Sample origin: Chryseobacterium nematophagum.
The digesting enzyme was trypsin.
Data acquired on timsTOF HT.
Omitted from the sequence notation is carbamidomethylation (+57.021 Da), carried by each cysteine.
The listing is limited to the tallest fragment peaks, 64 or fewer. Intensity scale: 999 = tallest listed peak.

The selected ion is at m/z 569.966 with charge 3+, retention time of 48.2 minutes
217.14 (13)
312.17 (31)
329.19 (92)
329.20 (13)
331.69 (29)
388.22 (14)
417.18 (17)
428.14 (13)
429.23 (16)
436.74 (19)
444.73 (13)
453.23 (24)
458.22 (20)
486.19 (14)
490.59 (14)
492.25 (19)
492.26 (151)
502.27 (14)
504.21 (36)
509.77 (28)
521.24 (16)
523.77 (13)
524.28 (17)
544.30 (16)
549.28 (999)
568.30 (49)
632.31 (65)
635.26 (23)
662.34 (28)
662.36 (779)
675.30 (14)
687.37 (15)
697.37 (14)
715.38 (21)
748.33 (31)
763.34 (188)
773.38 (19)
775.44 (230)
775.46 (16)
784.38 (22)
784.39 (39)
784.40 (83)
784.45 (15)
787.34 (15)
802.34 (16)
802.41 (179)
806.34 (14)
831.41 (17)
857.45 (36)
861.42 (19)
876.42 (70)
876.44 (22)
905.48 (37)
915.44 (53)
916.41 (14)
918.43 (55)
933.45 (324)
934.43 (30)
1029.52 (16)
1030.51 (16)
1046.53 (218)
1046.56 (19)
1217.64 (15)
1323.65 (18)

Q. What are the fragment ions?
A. y3 +PGR at 329.19, y4 +Y at 492.26, y5 +G at 549.28, y6 +L at 662.36, y6 2+ at 331.69, y7 +I at 775.44, y7 2+ at 388.22, b6 at 568.30, b7 +F at 715.38, b8 +S at 802.41, b9 +M at 933.45, b10 +I at 1046.53, b10 2+ at 523.77, y3-NH3 at 312.17, b7-H2O at 697.37, b8-H2O at 784.39, b9-H2O at 915.44, b9-NH3 at 916.41, b9-H2O 2+ at 458.22, b10-NH3 at 1029.52

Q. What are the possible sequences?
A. GIKPGDFSMILGYPGR
Estimated confidence: confident